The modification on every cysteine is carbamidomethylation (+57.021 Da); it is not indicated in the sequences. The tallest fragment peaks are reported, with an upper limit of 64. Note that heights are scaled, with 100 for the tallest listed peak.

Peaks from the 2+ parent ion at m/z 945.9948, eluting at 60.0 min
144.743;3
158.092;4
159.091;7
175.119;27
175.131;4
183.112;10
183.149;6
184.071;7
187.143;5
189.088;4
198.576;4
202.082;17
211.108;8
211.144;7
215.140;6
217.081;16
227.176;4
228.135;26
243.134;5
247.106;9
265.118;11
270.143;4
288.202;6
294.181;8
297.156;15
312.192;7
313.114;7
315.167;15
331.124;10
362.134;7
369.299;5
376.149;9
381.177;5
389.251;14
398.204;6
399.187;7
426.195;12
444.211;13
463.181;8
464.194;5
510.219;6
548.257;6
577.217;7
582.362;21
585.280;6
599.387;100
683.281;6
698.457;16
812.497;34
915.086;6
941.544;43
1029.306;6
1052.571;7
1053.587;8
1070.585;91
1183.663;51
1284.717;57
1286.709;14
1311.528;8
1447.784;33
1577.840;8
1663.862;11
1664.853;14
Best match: LNSEYTIEENVPITLR - 99%
Formula: C83H135N21O29; Precursor error: +0.8 ppm; Bond coverage: 13 of 15; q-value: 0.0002; From protein: Uncharacterized protein (MMYC01_204277, A0A175W3X6); Protein positions: 22-37; Protein's organism: Madurella mycetomatis; Peptide ends: one end was not made by the enzyme
Ions assigned: y1-NH3 (158.092); y1 (175.119); internal PI-CO (183.149); internal NS-H2O (184.071); internal TI-CO (187.143); internal SE-CO (189.088); internal NS (202.082); b2-NH3 (211.108); internal PI (211.144); internal TI (215.140); internal SE (217.081); b2 (228.135); internal IE (243.134); internal YT-H2O (247.106); internal YT (265.118); y2 (288.202); internal PIT-H2O (294.181); b3-H2O (297.156); internal PIT (312.192); internal NSE-H2O (313.114); b3 (315.167); internal NSE (331.124); y3 (389.251); b4-H2O (426.195); b4 (444.211); y5-NH3 (582.362); y5 (599.387); y6 (698.457); y7 (812.497); y8 (941.544); y9-H2O (1052.571); y9 (1070.585); y10 (1183.663); y11 (1284.717); y12 (1447.784); y14 (1663.862); y14 M+1 (1664.853)

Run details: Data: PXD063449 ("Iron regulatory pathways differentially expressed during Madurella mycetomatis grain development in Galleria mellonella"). organism=Madurella mycetomatis. Sample details: strain: MM55; material: mycelia; treatment: iron limitation; time: 7 days; medium: iron-deplete yeast nitrogen base with glucose and glutamine, pH 6.5; extract: SDS lysate, FASP tryptic digest. The digestion used trypsin. Instrument = Q Exactive; fragmentation = HCD.